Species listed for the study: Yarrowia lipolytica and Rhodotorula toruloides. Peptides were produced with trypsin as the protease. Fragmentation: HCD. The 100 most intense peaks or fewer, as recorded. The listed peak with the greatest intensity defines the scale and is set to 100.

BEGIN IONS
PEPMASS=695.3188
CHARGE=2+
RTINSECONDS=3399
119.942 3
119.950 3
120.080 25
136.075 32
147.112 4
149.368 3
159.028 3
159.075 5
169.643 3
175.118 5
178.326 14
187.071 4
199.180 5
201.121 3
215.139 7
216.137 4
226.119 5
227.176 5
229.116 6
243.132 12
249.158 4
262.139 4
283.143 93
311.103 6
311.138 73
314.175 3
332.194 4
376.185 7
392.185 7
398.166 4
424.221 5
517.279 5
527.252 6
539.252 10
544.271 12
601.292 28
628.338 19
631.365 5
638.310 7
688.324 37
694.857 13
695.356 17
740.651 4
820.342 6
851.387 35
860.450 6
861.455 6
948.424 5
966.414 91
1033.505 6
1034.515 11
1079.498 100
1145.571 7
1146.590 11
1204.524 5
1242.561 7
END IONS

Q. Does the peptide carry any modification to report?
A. No modification to report.

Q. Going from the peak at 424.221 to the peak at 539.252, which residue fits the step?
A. The gap comes to 115.031. The residue that fits is aspartate (D), residue mass 115.027.

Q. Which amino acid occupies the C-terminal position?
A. Lysine, symbol K.

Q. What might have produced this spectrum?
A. FYIDYSGPANDK - 99%

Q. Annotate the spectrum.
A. 147.11 = y1 | 262.14 = y2 | 376.19 = y3 | 544.27 = y5 | 601.29 = y6 | 688.32 = y7 | 851.39 = y8 | 966.41 = y9 | 1079.50 = y10 | 1242.56 = y11 | 311.14 = b2 | 424.22 = b3 | 539.25 = b4 | 283.14 = a2 | 201.12 = int. ID-CO | 226.12 = int. GPA | 229.12 = int. ID | 398.17 = int. PAND | 120.08 = imm. F | 136.08 = imm. Y

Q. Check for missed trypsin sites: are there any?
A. No.

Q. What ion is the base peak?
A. m/z 1079.498: y10, the last 10 residues (IDYSGPANDK), charge 1+.

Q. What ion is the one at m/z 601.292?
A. m/z 601.292 is assigned as y6, that is, the last 6 residues (GPANDK), charge 1+.